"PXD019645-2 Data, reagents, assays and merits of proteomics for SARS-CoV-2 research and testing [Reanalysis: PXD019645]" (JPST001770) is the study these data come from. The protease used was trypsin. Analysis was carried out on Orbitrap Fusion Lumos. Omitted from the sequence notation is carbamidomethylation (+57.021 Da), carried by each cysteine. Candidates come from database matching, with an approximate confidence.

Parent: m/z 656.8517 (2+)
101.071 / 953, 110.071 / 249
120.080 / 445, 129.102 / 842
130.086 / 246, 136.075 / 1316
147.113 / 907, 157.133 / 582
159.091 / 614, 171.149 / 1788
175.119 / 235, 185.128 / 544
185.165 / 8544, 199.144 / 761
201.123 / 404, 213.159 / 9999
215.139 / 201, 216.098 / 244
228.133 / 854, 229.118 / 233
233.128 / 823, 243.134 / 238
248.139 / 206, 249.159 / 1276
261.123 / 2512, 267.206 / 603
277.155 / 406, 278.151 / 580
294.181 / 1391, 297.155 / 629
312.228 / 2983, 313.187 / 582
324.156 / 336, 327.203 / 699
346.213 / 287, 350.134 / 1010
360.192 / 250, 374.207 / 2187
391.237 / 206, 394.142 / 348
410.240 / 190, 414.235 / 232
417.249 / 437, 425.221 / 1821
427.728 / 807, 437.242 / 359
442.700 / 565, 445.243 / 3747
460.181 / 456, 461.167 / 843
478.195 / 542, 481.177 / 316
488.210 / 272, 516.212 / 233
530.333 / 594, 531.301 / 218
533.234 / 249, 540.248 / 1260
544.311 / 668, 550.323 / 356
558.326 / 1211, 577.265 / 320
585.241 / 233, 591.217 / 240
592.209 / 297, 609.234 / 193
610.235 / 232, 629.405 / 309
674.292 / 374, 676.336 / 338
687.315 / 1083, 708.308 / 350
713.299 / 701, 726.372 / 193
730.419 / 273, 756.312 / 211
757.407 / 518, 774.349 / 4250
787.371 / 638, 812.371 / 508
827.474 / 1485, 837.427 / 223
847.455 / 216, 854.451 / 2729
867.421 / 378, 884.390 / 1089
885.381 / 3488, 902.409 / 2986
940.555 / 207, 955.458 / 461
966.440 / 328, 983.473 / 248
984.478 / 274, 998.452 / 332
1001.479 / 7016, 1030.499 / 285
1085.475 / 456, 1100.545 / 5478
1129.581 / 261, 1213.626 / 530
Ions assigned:
147.11 y1 +K
294.18 y2 +F
425.22 y3 +M
540.25 y4 +D
687.32 y5 +F
774.35 y6 +S
902.41 y7 +Q
1001.48 y8 +V
1100.55 y9 +V
1213.63 y10 +L
213.16 b2 +VL
312.23 b3 +V
129.10 y1-H2O
130.09 y1-NH3
277.16 y2-NH3
884.39 y7-H2O
885.38 y7-NH3
442.70 y7-H2O++
983.47 y8-H2O
185.17 a2
171.15 VV-CO internal
199.14 VV internal
216.10 QS internal
228.13 VQ internal
327.20 VVQ internal
350.13 SFD internal
394.14 FDM internal
414.24 VVQS internal
478.20 QSFD internal
481.18 SFDM internal
101.07 immonium Q
120.08 immonium F
984.48 y8-H2O isotope
Peptide call: VLVVQSFDMFK
Confidence: very strong
Backbone bonds with an ion: 10 of 10
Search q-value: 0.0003
Observed mass: 1311.689 Da